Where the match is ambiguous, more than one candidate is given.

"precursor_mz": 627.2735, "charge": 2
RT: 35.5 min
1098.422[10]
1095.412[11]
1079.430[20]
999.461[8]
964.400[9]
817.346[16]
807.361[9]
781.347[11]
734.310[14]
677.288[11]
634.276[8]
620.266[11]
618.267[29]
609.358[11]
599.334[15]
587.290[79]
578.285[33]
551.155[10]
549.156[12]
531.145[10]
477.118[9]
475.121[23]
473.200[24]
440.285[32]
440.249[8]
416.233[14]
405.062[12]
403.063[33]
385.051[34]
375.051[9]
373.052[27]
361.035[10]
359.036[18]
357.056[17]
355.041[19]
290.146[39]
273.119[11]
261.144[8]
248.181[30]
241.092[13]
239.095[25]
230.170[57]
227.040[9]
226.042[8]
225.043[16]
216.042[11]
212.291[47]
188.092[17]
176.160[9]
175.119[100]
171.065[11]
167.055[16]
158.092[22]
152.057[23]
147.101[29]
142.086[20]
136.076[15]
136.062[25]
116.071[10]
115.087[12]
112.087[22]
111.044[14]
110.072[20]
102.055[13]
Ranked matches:
- [TMT6plex]-Y[Phospho]FGGTEDR | high, 99%
Calculated monoisotopic mass: 1252.5328 Da
Precursor error: -0.3 ppm
Bonds covered: 6 of 7
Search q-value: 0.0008
Order not shown by the fragments: T5-E6
Peak assignments:
1098.422[10] ?
1095.412[11] ?
1079.430[20] b7
999.461[8] ?
964.400[9] b6
817.346[16] b5-H2O
807.361[9] ?
781.347[11] y7
734.310[14] b4
677.288[11] b3
634.276[8] y6
620.266[11] b2
618.267[29] precursor-H2O 2+
609.358[11] ?
599.334[15] ?
587.290[79] ?
578.285[33] precursor-H3PO4 2+
551.155[10] ?
549.156[12] ?
531.145[10] ?
477.118[9] ?
475.121[23] ?
473.200[24] b1
440.285[32] ?
440.249[8] ?
416.233[14] ?
405.062[12] ?
403.063[33] ?
385.051[34] ?
375.051[9] ?
373.052[27] ?
361.035[10] ?
359.036[18] ?
357.056[17] ?
355.041[19] ?
290.146[39] y2
273.119[11] y2-NH3
261.144[8] ?
248.181[30] ?
241.092[13] ?
239.095[25] ?
230.170[57] cleaved tag
227.040[9] ?
226.042[8] ?
225.043[16] ?
216.042[11] imm Y(ph)
212.291[47] ?
188.092[17] ?
176.160[9] ?
175.119[100] y1
171.065[11] ?
167.055[16] ?
158.092[22] y1-NH3
152.057[23] ?
147.101[29] ?
142.086[20] ?
136.076[15] imm Y
136.062[25] ?
116.071[10] ?
115.087[12] ?
112.087[22] imm R-NH3
111.044[14] ?
110.072[20] ?
102.055[13] imm E

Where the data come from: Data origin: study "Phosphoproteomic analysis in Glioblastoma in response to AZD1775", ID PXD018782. Derived from Homo sapiens. Sample details: strain: patient-derived xenograft line GBM84; material: glioblastoma xenograft tumour tissue; health: glioblastoma; method: TMT10plex labelling. Digest: trypsin. Fragmentation | HCD.